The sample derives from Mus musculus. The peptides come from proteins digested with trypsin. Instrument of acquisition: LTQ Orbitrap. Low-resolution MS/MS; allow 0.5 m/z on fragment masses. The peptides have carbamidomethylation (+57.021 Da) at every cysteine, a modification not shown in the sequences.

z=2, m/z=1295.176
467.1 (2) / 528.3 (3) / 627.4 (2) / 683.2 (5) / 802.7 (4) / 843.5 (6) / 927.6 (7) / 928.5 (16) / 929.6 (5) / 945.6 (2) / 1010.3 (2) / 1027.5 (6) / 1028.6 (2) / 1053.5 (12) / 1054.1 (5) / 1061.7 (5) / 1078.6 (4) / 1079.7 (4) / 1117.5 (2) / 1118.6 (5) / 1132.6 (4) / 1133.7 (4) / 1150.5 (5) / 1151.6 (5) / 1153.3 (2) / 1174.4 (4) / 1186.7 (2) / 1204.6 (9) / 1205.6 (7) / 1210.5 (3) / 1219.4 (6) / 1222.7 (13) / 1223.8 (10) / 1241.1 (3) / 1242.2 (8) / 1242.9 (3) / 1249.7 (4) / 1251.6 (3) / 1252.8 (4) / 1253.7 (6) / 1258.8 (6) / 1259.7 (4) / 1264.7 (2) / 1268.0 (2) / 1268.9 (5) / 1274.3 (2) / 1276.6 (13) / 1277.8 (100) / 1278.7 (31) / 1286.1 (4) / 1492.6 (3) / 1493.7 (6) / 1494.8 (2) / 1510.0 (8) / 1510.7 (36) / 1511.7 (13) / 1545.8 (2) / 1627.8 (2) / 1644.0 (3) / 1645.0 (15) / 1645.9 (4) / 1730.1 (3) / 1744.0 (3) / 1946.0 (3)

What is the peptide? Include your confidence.
QLLESFQVK[+6.0201]PCPEAISEVFNNK[+6.0201]
Confidence in the match: confident

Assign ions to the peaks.
528.3 = y4 | 627.4 = y5 | 843.5 = y7 | 1027.5 = y9 | 1253.7 = y11 | 1510.7 = y13 | 1645.0 = y14 | 1744.0 = y15 | 1053.5 = y18++ | 945.6 = b8 | 1079.7 = b9 | 1493.7 = y13-NH3 | 1627.8 = y14-NH3 | 928.5 = b8-NH3 | 1061.7 = b9-H2O | 1545.8 = b13-NH3 | 1946.0 = b17-NH3 | 929.6 = b8-NH3 iso1 | 1028.6 = y9 iso1 | 1494.8 = y13-NH3 iso1 | 1511.7 = y13 iso1 | 1645.9 = y14 iso1

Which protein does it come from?
CD9 antigen (Cd9, P40240), residues 169 to 190.

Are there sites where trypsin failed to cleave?
None present.

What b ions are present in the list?
b8 and b9.